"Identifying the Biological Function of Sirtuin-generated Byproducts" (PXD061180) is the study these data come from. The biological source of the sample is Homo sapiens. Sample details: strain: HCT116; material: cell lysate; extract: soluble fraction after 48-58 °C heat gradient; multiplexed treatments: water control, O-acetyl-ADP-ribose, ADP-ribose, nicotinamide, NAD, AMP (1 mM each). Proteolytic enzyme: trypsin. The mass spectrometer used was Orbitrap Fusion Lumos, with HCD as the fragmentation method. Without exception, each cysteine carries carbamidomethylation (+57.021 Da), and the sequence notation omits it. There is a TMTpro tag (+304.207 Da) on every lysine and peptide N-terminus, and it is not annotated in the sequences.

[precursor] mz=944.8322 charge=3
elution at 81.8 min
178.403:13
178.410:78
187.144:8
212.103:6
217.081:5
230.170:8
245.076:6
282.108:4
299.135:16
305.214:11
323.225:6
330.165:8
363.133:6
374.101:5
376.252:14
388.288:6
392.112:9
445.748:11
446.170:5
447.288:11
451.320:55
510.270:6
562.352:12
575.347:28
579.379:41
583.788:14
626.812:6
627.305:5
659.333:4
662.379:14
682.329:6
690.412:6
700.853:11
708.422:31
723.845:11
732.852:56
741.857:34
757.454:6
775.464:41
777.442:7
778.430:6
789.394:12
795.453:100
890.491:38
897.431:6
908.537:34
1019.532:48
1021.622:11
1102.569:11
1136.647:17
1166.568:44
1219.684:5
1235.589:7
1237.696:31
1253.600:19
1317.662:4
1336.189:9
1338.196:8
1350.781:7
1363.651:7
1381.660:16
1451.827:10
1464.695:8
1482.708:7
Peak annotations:
mz,ion
217.081,int TD
245.076,int DE
305.214,whole tag
330.165,int ITD
363.133,int M(+15.99)SQ
374.101,int DEM(+15.99)-H2O
376.252,b1
392.112,int DEM(+15.99)
447.288,b2
451.320,y1
562.352,y2-NH3
575.347,b3
579.379,y2
662.379,b4
690.412,y3-H2O
708.422,y3
757.454,b5-H2O
775.464,b5
777.442,y4-H2O
778.430,y4-NH3
795.453,y4
890.491,b6
908.537,y5
1019.532,b7
1021.622,y6
1102.569,b8-CH4SO
1136.647,y7
1166.568,b8
1219.684,y8-H2O
1235.589,b9-H2O
1237.696,y8
1253.600,b9
1317.662,b10-CH4SO
1350.781,y9
1363.651,b10-H2O
1381.660,b10
1451.827,y10
1464.695,b11-H2O
1482.708,b11
Likeliest peptide: AAQSLDEM(+15.99)SQTITDLLSEQK, confident
Modifications: oxidation on M8
Molecular formula: C107[13C]14H204N26[15N]4O44S
Mass error: +1.0 ppm
Matched intensity: 68%
Backbone bonds with an ion: 19 of 19
Organism: Homo sapiens
Order taken from the database: none